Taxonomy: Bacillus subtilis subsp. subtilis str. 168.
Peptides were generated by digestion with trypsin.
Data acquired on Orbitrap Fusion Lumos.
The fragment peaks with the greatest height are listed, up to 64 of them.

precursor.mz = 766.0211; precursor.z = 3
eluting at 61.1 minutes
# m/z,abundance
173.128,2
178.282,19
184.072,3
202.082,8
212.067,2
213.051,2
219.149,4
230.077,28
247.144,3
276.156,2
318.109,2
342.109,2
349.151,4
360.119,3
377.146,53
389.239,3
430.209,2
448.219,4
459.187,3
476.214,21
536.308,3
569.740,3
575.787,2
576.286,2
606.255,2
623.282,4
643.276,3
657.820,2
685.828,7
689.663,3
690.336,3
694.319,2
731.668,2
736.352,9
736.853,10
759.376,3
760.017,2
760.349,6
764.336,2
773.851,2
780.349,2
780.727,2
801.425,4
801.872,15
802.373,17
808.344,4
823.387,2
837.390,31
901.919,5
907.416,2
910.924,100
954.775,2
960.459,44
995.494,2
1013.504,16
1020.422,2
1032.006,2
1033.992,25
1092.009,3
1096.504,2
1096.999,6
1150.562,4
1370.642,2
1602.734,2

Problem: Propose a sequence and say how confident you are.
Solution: NDFVFAMTGYHPDHQFLEK 0.99

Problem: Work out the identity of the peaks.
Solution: 276.156 [y2 +EK], 389.239 [y3 +L], 536.308 [y4 +F], 801.425 [y6 +HQ], 1013.504 [y8 +PD], 1150.562 [y9 +H], 575.787 [y9²⁺], 1370.642 [y11 +GY], 685.828 [y11²⁺], 736.352 [y12²⁺ +T], 1602.734 [y13 +M], 801.872 [y13²⁺], 837.390 [y14²⁺ +A], 910.924 [y15²⁺ +F], 960.459 [y16²⁺ +V], 1033.992 [y17²⁺ +F], 689.663 [y17³⁺], 230.077 [b2 +ND], 377.146 [b3 +F], 476.214 [b4 +V], 623.282 [b5 +F], 694.319 [b6 +A], 995.494 [y8-H2O], 901.919 [y15-H2O²⁺], 212.067 [b2-H2O], 213.051 [b2-NH3], 360.119 [b3-NH3], 459.187 [b4-NH3], 606.255 [b5-NH3], 202.082 [a2], 349.151 [a3], 448.219 [a4], 760.017 [precursor-H2O³⁺], 760.349 [precursor-NH3³⁺], 219.149 [int(FV-CO)], 247.144 [int(FV)], 576.286 [y9²⁺+i], 736.853 [y12²⁺+i], 802.373 [y13²⁺+i]